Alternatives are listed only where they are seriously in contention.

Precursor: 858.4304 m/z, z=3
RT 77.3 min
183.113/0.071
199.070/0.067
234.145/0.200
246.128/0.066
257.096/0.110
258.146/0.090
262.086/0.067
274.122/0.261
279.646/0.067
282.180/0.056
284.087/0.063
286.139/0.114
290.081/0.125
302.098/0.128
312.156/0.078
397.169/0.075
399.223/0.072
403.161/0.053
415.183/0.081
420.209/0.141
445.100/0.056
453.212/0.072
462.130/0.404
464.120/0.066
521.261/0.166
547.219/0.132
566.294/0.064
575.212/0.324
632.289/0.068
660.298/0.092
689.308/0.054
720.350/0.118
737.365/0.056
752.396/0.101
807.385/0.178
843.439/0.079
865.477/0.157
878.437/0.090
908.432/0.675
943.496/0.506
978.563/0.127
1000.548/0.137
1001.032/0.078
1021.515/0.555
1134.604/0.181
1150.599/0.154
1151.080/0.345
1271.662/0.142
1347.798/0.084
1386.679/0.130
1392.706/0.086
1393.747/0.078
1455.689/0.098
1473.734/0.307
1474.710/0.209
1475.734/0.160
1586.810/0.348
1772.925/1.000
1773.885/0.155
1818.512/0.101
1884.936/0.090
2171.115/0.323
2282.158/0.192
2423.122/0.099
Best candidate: IC(cam)ED(cam)ILSVLSDHLITSAQTGESK (80%) / IC(cam)E(cam)DILSVLSDHLITSAQTGESK (10%)
Too few site-determining ions to place the modification firmly.
Precursor neutral mass: 2572.269 Da
Peak identities, taking the likeliest candidate: 234.145 (y2); 246.128 (a2); 258.146 (int D(cam)I-CO); 262.086 (int C(cam)E-CO); 274.122 (b2); 284.087 (int ED(cam)-H2O); 286.139 (int D(cam)I); 290.081 (int C(cam)E); 302.098 (int ED(cam)); 397.169 (int ED(cam)I-H2O); 399.223 (int D(cam)IL); 403.161 (b3); 415.183 (int ED(cam)I); 420.209 (y4); 453.212 (int LSDH); 462.130 (int C(cam)ED(cam)); 521.261 (y5); 547.219 (a4); 575.212 (b4); 632.289 (y6-NH3); 720.350 (y7); 737.365 (y14^2); 807.385 (y8); 843.439 (y16^2); 878.437 (y17-NH3^2); 908.432 (y9); 943.496 (y18^2); 1021.515 (y10); 1134.604 (y11); 1150.599 (y21^2); 1271.662 (y12); 1386.679 (y13); 1455.689 (y14-H2O); 1473.734 (y14); 1586.810 (y15); 1772.925 (y17); 2171.115 (y20); 2282.158 (y21-H2O)

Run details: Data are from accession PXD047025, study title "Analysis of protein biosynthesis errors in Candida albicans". The biological source of the sample is Candida albicans. The enzyme used for digestion was trypsin. Instrument | Q Exactive.